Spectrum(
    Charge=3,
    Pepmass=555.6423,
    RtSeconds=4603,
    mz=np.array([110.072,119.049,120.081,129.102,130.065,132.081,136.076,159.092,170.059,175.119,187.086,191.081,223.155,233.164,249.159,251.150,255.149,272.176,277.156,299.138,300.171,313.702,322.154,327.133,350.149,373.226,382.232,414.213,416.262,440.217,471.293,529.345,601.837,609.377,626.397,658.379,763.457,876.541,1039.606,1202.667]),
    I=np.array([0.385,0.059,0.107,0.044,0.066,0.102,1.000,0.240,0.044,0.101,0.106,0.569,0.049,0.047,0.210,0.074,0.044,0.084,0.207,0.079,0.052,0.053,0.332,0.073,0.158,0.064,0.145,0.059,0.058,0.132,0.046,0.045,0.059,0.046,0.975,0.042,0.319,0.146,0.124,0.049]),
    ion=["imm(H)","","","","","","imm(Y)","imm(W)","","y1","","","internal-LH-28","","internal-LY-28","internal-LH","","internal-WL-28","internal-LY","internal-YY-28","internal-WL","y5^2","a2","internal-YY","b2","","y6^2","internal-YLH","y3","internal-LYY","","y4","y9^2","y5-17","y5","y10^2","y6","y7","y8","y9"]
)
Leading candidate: YWLYYLHPILQR
Chance of being right: 90%
Other candidates: nothing close
Modified residues: none; Chemical formula: C84H117N19O17; Calculated monoisotopic mass: 1663.8875 Da; Mass error: +10.6 ppm; Intensity explained: 80%; Measured neutral mass: 1663.905 Da; Order not fixed by the main ion series: Y1-W2, L10-Q11

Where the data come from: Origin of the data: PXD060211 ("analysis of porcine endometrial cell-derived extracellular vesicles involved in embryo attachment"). Taxon: Sus scrofa domesticus. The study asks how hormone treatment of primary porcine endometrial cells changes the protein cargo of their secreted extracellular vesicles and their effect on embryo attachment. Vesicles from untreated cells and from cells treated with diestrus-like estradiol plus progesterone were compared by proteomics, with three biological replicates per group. Proteins were subjected to digestion with trypsin. MS/MS acquired on Q Exactive.